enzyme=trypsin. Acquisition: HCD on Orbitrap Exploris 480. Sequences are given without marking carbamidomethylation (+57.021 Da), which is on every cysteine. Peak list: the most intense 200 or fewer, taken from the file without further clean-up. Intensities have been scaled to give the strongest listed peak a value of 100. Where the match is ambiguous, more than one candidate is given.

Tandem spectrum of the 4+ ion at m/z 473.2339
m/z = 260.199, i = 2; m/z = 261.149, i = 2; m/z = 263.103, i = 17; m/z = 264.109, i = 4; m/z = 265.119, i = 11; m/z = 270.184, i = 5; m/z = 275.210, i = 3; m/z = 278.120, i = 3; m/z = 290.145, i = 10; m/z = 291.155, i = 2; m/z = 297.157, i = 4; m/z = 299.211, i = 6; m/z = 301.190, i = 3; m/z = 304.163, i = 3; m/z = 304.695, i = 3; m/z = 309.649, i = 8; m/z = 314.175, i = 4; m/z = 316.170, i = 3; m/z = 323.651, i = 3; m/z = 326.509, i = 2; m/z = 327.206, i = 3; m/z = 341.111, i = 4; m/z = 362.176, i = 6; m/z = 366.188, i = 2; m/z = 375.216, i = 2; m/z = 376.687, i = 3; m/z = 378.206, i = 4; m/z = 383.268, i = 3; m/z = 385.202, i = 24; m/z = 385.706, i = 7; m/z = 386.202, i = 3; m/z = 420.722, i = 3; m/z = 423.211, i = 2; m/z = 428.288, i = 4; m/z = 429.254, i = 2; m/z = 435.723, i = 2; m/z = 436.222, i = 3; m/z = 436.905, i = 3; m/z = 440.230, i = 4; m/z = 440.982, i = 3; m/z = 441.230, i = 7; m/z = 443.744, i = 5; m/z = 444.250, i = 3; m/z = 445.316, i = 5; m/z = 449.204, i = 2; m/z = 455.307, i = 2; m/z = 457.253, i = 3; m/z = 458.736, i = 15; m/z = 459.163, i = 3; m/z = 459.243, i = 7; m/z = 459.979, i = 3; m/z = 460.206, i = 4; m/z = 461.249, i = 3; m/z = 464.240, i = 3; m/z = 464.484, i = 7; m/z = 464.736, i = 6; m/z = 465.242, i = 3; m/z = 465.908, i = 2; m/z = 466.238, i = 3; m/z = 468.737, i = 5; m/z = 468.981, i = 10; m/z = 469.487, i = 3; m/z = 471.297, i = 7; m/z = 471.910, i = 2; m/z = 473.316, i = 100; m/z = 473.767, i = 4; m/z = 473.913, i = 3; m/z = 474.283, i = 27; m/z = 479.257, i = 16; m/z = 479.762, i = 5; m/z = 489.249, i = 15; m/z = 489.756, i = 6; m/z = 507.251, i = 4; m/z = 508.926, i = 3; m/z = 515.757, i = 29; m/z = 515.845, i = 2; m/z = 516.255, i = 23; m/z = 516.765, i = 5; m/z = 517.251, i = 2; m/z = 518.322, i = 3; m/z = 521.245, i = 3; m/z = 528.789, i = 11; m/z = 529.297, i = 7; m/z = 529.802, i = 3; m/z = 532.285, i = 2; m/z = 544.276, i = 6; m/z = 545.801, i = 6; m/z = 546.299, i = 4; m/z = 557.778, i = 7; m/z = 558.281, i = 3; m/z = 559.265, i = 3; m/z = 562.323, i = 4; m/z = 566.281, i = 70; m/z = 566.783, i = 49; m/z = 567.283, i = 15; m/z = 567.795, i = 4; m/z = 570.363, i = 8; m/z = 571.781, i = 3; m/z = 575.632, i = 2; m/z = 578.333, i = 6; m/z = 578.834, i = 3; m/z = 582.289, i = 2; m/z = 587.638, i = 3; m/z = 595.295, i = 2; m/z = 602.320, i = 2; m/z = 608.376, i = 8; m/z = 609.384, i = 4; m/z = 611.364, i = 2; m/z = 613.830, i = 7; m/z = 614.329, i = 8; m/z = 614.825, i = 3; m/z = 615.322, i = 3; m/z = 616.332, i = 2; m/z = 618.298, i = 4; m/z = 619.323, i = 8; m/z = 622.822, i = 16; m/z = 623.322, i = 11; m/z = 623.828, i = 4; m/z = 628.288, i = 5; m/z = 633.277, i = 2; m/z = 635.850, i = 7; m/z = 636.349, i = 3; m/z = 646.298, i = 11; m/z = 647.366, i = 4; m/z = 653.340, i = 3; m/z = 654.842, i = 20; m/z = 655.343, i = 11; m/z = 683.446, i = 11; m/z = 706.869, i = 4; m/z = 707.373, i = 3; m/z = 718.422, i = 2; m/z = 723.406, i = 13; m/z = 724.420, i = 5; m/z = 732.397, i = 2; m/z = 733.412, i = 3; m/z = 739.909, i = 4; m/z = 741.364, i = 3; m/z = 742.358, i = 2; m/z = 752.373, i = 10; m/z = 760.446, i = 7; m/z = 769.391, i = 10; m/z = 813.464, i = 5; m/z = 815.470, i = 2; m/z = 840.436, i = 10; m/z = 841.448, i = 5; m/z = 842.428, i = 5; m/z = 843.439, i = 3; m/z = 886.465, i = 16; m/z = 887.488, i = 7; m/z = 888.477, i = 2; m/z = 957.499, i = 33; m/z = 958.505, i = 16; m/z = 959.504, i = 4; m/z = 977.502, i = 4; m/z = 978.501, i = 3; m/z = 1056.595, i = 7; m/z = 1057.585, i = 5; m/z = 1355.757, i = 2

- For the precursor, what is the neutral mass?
  In daltons, 1888.906, from (m/z − 1.00728) × 4.

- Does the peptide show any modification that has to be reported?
  Negative.

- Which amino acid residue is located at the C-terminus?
  R, arginine.

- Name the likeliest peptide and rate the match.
  1. DKSEWLTNFPRPEDR | 99%

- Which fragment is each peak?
  y9++: 566.281
y9++ isotope: 566.783
y8++: 515.757
y6++: 385.202
y8++ isotope: 516.255
y10++: 622.822
y7++: 458.736
y9++ 2nd isotope: 567.283
y10++ isotope: 623.322
parent-NH3++++: 468.981
y6-NH3: 752.373
y2: 290.145
y6: 769.391
y6++ isotope: 385.706
parent-H2O++++: 468.737
b4: 460.206
y10++ 2nd isotope: 623.828
y8-NH3++: 507.251
b5++: 323.651
y6-NH3++: 376.687
b6-H2O: 741.364
Further peaks fit a co-eluting peptide: FDVVAYDYGLKK (3+), giving b2 263.103, y4 445.316, y5 608.376, y6 723.406, y7 886.465, y8 957.499